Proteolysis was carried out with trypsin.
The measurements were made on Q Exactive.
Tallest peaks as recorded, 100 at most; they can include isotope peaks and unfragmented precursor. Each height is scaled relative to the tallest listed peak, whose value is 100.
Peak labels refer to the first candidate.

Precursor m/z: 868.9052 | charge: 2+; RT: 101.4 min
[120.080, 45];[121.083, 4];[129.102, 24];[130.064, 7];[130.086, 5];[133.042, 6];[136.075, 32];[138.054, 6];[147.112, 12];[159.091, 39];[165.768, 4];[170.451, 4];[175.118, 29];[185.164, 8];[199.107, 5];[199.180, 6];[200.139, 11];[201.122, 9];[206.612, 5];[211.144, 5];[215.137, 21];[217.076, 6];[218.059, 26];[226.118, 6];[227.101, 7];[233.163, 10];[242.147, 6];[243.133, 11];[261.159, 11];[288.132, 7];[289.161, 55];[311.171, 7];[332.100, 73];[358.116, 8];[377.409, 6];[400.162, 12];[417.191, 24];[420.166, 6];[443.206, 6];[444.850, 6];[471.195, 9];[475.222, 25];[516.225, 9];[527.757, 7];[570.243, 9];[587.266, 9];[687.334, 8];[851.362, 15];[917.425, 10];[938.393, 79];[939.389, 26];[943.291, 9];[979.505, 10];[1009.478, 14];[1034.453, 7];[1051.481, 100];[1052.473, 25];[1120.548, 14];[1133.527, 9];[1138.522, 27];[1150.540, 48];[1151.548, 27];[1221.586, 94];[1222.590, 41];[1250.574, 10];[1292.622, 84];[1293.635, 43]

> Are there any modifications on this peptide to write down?
Reportable modification: yes; carbamidomethylation on C1.

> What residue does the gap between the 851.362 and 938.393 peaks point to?
For a gap of 87.031, the match is serine (S), with residue mass 87.032.

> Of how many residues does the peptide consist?
Its length is 16 residues.

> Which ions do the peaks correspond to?
| m/z | ion |
|---|---|
| 175.118 | y1 +R |
| 289.161 | y2 +N |
| 475.222 | y4 +AD |
| 851.362 | y7 +FND |
| 938.393 | y8 +S |
| 1051.481 | y9 +L |
| 1150.540 | y10 +V |
| 1221.586 | y11 +A |
| 1292.622 | y12 +A |
| 218.059 | b2 +C[Carbamidomethyl]G |
| 332.100 | b3 +N |
| 516.225 | b5 +IA |
| 587.266 | b6 +A |
| 1034.453 | y9-NH3 |
| 1133.527 | y10-NH3 |
| 570.243 | b6-NH3 |
| 133.042 | a1 |
| 201.122 | LS internal |
| 242.147 | AAV internal |
| 120.080 | F immonium |
| 121.083 | F immonium isotope |
| 939.389 | y8 isotope |
| 1151.548 | y10 isotope |
| 1222.590 | y11 isotope |
| 1293.635 | y12 isotope |

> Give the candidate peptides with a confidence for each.
C[Carbamidomethyl]GNIAAVLSFNDADNR (almost certain)